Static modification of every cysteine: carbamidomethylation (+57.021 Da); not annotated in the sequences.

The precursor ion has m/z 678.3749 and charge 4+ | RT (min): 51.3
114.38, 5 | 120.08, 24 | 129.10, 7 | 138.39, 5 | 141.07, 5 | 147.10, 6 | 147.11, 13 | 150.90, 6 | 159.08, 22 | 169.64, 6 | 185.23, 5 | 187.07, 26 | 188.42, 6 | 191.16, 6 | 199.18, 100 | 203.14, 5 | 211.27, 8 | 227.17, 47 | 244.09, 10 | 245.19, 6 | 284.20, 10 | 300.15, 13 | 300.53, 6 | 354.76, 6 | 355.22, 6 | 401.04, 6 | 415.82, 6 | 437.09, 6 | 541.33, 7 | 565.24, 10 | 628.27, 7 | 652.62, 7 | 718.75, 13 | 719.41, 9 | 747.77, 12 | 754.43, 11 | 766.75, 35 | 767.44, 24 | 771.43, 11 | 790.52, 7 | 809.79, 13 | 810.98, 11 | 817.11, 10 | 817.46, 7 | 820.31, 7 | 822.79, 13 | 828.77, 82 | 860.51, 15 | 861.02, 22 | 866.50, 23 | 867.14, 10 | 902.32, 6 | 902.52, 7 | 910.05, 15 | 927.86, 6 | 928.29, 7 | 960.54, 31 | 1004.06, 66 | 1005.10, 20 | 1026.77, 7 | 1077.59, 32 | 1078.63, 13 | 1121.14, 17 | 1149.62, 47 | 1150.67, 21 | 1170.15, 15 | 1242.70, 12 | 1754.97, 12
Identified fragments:
mz,ion
147.11,y1
960.54,y17²⁺
1004.06,y18²⁺
1077.59,y19²⁺
1149.62,y21²⁺
766.75,y21³⁺
828.77,y23³⁺
227.17,b2
284.20,b3
129.10,y1-H2O
771.43,b15-H2O²⁺
199.18,a2
159.08,internal GE-CO
187.07,internal GE
244.09,internal GEG
300.15,internal LGE
120.08,immonium F
Potential peptides: {"ILGEGSFSTVVLARELATSREYAIK": "90%"}
PTMs: none
Calculated mass: 2709.4701 Da
Explained intensity: 53%
Observed mass: 2709.470 Da
Order not shown by the fragments: G5-S6, T9-I24

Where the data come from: The sample comes from Homo sapiens. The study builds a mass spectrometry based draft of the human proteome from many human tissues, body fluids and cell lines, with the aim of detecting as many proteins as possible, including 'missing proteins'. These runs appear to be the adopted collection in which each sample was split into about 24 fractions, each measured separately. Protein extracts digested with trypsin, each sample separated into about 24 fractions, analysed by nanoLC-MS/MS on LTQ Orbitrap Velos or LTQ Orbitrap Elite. The proteins underwent trypsin digestion. These are HCD spectra.